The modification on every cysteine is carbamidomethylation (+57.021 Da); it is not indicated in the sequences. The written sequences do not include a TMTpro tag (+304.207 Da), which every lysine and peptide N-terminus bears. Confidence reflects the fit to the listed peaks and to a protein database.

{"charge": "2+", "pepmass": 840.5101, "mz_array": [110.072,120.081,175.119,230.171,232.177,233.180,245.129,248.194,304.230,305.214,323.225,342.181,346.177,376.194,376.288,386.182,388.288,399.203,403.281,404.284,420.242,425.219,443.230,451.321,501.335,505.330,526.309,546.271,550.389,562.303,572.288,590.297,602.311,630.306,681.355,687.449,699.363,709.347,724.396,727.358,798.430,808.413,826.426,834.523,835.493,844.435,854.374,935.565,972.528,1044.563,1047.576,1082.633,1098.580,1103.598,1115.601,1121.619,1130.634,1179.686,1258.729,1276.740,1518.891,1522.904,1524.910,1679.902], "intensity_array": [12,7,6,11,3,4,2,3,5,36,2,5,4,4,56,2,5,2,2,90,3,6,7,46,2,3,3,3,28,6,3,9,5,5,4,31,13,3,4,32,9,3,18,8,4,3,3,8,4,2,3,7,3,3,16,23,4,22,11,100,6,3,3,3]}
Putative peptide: VPPFTFHVK
Match confidence: 0.99
PTMs: only the fixed ones | Explained intensity: 72% | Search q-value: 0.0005 | Protein: Caveolae-associated protein 1 (CAVIN1, Q6NZI2) | Location: 318-326 | Species: Homo sapiens | Order not shown by the fragments: none
Fragment ions: 1276.740 y8, 404.284 b1, 376.288 a1, 451.321 y1, 305.214 tag ion, 727.358 internal PPFTFH, 687.449 y3, 550.389 y2, 1179.686 y7, 110.072 imm H, 1258.729 y8-H2O, 590.297 internal PPFTF, 935.565 y5, 834.523 y4, 1082.633 y6, 443.230 internal PPFT, 120.081 imm F, 630.306 internal PFTFH, 342.181 internal PPF, 1130.634 b7, 346.177 internal PFT, 245.129 internal PF, 386.182 internal TFH, 501.335 b2

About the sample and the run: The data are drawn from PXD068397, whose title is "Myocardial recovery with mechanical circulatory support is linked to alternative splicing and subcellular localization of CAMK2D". The material is from Homo sapiens. Heart tissue reduced/alkylated (TCEP, chloroacetamide), SP3 Lys-C/trypsin digestion, TiO2 then Fe-NTA phosphopeptide enrichment, TMTpro labelling, high-pH reversed-phase fractionation into 12 fractions, nanoLC C18 on Q Exactive HF-X, DDA top15 HCD. The protease here was trypsin. Instrument | Q Exactive HF-X. The software merged each recognised isotope cluster into one peak at charge 1.